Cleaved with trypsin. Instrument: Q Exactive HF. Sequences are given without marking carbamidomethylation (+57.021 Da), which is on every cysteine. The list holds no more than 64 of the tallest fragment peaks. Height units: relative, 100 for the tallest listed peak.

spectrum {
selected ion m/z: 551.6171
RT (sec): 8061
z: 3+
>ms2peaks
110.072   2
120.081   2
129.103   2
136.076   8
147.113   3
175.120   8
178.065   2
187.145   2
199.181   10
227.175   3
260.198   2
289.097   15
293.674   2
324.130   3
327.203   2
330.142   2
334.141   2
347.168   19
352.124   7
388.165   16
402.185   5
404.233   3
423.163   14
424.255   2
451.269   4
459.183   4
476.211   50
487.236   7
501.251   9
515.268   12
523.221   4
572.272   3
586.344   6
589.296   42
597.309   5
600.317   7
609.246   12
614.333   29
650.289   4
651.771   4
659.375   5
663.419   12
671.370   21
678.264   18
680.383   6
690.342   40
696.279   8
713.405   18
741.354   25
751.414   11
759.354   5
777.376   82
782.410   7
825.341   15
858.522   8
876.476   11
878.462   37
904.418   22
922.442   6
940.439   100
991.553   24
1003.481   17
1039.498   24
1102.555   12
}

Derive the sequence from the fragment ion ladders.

Neutral mass 1651.829 Da (precursor m/z 551.6171, 3+).

y series, C-terminal residue first, counted from water plus a proton (19.018):
y1 175.120: +156.102 = R
y3 347.168: +172.048 = a gap (could be D + G, in either order)
y4 476.211: +129.043 = E
y5 589.296: +113.085 = L/I
y6 690.342: +101.046 = T
y7 777.376: +87.034 = S
y8 940.439: +163.063 = Y
y9 1039.498: +99.059 = V
The last y ion falls 613.34 short of MH+, which corresponds to a gap (residues unknown)

With a proton (1.007) as the starting point, the b ladder from the N-terminus reads:
b2 227.175: +226.168 = possibly L/I + L/I
b4 515.268: +288.093 = a gap (could be C(+57.02) + Q, in either order)
b5 614.333: +99.065 = V
b6 713.405: +99.072 = V
b7 876.476: +163.071 = Y

Putting the steps together: [226.168 Da][288.093 Da]VVYSTLE[172.048 Da]R. This is not a full sequence. Any L could be I.

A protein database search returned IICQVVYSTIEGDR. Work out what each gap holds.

Gap 226.168 -> II (226.168)
Gap 288.093 -> C[Carbamidomethyl]Q (288.089)
Gap 172.048 -> GD (172.048)
Calculated mass 1651.824 Da; observed 1651.829 Da.

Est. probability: 0.99
Fragment annotation:
136.076: imm Y
175.120: y1
199.181: a2
227.175: b2
289.097: int. CQ
327.203: int. QVV
330.142: y3-NH3
347.168: y3
388.165: int. CQV
402.185: int. ICQ
459.183: y4-NH3
476.211: y4
487.236: int. CQVV
501.251: int. ICQV
515.268: b4
572.272: y5-NH3
589.296: y5
597.309: b5-NH3
614.333: b5
690.342: y6
713.405: b6
759.354: y7-H2O
777.376: y7
876.476: b7
940.439: y8
1039.498: y9